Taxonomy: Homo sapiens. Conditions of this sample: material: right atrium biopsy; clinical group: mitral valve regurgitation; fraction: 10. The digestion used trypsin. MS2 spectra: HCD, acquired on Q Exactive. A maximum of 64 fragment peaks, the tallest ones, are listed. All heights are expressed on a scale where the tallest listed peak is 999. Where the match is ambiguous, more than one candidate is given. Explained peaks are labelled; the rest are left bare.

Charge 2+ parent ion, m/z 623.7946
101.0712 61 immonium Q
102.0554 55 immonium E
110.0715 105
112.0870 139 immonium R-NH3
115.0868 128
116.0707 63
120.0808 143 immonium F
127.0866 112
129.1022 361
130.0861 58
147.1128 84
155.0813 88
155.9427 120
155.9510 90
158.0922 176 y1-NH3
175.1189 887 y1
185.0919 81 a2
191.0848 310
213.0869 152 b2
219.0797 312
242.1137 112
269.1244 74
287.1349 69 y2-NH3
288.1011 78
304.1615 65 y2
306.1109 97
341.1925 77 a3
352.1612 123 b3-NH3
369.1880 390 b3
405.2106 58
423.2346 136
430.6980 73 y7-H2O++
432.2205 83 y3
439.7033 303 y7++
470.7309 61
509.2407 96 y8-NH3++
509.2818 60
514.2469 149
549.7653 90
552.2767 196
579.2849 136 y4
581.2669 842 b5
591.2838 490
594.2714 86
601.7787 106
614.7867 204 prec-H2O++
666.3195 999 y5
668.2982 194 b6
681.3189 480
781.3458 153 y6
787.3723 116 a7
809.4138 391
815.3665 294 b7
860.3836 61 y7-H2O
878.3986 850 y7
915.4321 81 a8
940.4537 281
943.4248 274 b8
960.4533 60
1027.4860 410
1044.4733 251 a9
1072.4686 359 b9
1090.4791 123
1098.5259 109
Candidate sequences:
1. (pyro)-QTRPDSFQER - confident
Calculated mass: 1245.5738 Da
Matched intensity: 59%
Bonds covered: 8 of 9
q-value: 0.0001
Observed mass: 1245.575 Da
Stretches of unproven order: Q1-T2